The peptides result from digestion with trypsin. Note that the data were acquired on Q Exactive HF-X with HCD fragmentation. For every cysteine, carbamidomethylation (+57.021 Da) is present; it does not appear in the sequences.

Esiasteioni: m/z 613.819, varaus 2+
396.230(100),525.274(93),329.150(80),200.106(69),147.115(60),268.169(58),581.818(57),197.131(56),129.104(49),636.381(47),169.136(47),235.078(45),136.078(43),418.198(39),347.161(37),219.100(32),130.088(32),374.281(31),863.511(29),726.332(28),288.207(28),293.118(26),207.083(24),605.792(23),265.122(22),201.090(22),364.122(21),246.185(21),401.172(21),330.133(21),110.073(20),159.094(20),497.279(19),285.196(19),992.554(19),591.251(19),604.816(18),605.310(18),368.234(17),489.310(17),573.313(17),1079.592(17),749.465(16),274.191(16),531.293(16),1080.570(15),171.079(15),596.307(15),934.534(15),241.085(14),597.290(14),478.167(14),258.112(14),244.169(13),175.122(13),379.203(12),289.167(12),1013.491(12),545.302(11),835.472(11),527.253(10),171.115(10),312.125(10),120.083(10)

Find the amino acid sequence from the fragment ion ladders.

The precursor sits at m/z 613.819 with charge 2+, so the neutral mass is 1225.623 Da.

y ladder as read from the C-terminus, with water plus a proton (19.018) as the base:
y1 147.115: +128.097 = K
y2 246.185: +99.070 = V
y3 374.281: +128.096 = K
y4 489.310: +115.029 = D
y5 636.381: +147.071 = F
y6 749.465: +113.084 = L/I
y7 863.511: +114.046 = N
y8 992.554: +129.043 = E
y9 1079.592: +87.038 = S
Whole peptide (MH+) minus the last y ion: 147.04 = M(+15.99)

b ions in order from the N-terminus, measured from a proton (1.007):
b2 235.078: +234.071 = a gap that could be M(+15.99) + S
b3 364.122: +129.044 = E
b4 478.167: +114.045 = N
b5 591.251: +113.084 = L/I

The peptide in the match is M[Oxidation]SENIFDKVK, at 1225.601 Da by calculation. Caveat: nothing in these steps tells L from I.

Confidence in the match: almost certain
Assignments:
120.083: immonium F
129.104: y1-H2O
130.088: y1-NH3
147.115: y1
171.079: b2-CH4SO
207.083: a2
235.078: b2
246.185: y2
364.122: b3
374.281: y3
478.167: b4
489.310: y4
527.253: b5-CH4SO
531.293: y9-H2O^2
581.818: precursor-CH4SO^2
591.251: b5
604.816: precursor-H2O^2
636.381: y5
749.465: y6
863.511: y7
992.554: y8
1079.592: y9